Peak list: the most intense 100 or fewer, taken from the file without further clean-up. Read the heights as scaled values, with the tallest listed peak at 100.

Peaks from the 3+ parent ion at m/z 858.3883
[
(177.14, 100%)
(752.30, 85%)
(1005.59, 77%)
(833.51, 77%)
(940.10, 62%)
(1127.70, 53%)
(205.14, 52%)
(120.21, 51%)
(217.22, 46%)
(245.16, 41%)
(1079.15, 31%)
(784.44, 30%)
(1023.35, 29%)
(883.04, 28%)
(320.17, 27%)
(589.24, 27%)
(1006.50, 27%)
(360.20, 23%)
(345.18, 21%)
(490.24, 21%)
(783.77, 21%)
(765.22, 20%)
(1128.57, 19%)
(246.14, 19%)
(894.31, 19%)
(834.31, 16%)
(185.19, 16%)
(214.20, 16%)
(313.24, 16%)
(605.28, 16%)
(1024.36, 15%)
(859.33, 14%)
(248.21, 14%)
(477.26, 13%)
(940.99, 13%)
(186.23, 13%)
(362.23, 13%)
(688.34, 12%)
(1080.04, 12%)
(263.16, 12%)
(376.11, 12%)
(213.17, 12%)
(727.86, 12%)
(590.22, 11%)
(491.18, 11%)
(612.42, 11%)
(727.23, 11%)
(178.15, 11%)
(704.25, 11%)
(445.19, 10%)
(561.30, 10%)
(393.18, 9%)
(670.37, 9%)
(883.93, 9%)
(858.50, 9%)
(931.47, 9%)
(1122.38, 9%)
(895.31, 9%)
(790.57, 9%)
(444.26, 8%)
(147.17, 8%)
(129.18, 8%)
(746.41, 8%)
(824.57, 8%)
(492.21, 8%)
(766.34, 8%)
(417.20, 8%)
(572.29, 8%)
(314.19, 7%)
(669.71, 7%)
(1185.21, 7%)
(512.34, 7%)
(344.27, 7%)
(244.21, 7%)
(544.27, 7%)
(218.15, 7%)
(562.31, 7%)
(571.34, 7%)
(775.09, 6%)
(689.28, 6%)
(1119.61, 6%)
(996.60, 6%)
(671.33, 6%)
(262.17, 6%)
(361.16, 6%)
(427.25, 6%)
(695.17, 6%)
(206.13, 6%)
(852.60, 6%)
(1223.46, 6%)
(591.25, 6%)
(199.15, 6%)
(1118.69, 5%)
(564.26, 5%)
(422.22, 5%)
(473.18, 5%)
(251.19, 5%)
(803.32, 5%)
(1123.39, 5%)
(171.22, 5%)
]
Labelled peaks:
mz,ion
147.17,y1+ +K
248.21,y2+ +T
362.23,y3+ +N
477.26,y4+ +D
605.28,y5+ +K
765.22,y6+ +C[Carbamidomethyl]
894.31,y7+ +E
1023.35,y8+ +E
512.34,y8++
1122.38,y9+ +V
1223.46,y10+ +T
612.42,y10++
669.71,y11++ +D
727.23,y12++ +D
783.77,y13++ +L
833.51,y14++ +V
883.04,y15++ +V
940.10,y16++ +N
1005.59,y17++ +M
1079.15,y18++ +F
1127.70,y19++ +P
752.30,y19+++
1185.21,y20++ +D
790.57,y20+++
205.14,b2+ +GF
320.17,b3+ +D
417.20,b4+ +P
564.26,b5+ +F
695.17,b6+ +M
345.18,y3-NH3+
177.14,a2+
120.21,imm(F)
766.34,y6+ iso1
895.31,y7+ iso1
1024.36,y8+ iso1
1123.39,y9+ iso1
Assignment: GFDPFMNVVLDDTVEEC[Carbamidomethyl]KDNTK
ID confidence: 0.99
Theoretical neutral mass: 2572.1462 Da | Cleavages seen: 20 of 21 | Taxon: Drosophila melanogaster | Residues whose order the peaks leave open: G1-F2

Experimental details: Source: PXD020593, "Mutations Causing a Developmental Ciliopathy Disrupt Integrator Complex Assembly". Species in the dataset: Drosophila melanogaster and Homo sapiens. Cleavage enzyme: trypsin. Source instrument: Orbitrap Fusion. Expect fragment mass errors of up to 0.5 m/z.